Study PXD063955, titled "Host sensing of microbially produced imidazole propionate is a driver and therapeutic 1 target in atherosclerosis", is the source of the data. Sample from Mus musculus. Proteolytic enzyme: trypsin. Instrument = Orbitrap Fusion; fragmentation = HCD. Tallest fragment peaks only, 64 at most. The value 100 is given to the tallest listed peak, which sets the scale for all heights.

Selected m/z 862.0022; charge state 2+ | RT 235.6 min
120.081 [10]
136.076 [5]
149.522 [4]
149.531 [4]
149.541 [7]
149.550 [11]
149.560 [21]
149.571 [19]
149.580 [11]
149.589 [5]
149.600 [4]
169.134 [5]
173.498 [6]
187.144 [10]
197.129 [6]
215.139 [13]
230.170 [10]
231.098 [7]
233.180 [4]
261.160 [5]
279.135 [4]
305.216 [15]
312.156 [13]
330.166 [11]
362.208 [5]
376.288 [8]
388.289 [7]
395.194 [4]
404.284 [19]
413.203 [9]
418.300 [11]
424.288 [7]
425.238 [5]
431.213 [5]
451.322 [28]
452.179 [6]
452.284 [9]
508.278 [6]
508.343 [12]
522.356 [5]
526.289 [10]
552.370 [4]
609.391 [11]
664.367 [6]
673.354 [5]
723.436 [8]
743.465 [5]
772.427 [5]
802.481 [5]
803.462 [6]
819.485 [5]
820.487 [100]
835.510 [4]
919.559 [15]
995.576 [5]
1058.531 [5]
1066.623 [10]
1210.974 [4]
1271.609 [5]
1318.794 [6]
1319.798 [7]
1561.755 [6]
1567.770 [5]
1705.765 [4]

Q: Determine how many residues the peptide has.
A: It contains 13 residues.

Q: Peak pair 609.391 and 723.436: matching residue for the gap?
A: The spacing of 114.045 matches asparagine (N), whose residue mass is 114.043.

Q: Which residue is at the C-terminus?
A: Lysine (K)

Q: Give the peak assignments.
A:
120.081	imm. F
187.144	a(2)
197.129	b(2)-H2O
215.139	b(2)
261.160	IF internal
305.216	cleaved tag
312.156	TLD-H2O internal
330.166	TLD internal
362.208	TIF internal
425.238	b(4)-H2O
431.213	TLDT internal
451.322	y(1)
508.343	y(2)
526.289	b(5)-H2O
609.391	y(3)
723.436	y(4)
802.481	y(5)-H2O
803.462	y(5)-NH3
820.487	y(5)
919.559	y(6)
1066.623	y(7)

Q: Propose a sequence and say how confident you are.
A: LTLDTIFVPNTGK[TMTpro], fairly high; else LTDLTIFVPNTGK[TMTpro], very low
Two adjacent residues could be the other way round.

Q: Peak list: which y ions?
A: y1, y2, y3, y4, y5, y6 and y7.

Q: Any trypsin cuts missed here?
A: No.

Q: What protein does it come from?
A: Non-selective voltage-gated ion channel VDAC3 (Vdac3, Q60931), residues 97 to 109.